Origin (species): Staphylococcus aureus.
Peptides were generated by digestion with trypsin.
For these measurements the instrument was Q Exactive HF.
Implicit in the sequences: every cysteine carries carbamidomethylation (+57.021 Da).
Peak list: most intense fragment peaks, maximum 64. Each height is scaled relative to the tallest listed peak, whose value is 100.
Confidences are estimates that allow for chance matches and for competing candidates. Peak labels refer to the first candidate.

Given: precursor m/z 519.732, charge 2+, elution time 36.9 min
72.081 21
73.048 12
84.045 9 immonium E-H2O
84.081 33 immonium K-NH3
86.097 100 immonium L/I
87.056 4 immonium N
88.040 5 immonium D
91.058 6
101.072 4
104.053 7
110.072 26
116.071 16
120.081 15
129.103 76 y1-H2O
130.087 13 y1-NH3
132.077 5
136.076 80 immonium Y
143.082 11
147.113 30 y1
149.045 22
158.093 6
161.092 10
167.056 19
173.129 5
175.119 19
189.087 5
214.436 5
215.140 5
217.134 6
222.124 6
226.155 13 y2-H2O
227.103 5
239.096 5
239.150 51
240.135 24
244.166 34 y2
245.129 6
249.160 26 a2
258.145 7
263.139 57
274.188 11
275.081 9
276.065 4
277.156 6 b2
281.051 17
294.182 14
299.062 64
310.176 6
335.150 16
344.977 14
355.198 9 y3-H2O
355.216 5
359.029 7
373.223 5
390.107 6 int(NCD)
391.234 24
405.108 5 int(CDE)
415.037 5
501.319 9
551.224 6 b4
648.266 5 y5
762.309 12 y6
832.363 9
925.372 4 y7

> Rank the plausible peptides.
{"IYNCDEPK": "99%"}

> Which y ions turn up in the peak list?
y1, y2, y5, y6 and y7.